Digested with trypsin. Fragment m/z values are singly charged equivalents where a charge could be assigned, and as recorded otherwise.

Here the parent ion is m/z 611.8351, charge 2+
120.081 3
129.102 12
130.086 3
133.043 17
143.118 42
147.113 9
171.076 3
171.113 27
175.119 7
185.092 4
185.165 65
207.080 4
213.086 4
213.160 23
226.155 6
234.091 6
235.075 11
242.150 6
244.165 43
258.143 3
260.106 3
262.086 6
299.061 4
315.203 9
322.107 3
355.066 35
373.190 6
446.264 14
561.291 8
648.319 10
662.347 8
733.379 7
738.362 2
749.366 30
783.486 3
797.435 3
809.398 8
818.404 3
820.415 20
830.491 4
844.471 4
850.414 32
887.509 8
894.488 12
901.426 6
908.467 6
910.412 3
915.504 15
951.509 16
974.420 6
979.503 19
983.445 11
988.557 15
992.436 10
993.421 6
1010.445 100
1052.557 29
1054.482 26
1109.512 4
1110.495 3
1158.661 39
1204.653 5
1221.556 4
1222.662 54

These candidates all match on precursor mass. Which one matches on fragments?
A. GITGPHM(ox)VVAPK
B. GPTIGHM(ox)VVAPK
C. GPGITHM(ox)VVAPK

It is A, GITGPHM(ox)VVAPK. In terms of matched b and y ions, the counts are 11 for A, 7 for B and 7 for C.

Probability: 99%
Labelled peaks: 147.113 y1 +K; 244.165 y2 +P; 315.203 y3 +A; 797.435 y7; 894.488 y8 +P; 951.509 y9 +G; 1052.557 y10 +T; 171.113 b2 +GI; 809.398 b8; 908.467 b9 +V; 979.503 b10 +A; 129.102 y1-H2O; 130.086 y1-NH3; 226.155 y2-H2O; 830.491 y8-CH4SO; 887.509 y9-CH4SO; 988.557 y10-CH4SO; 844.471 b9-CH4SO; 915.504 b10-CH4SO; 143.118 a2; 1222.662 p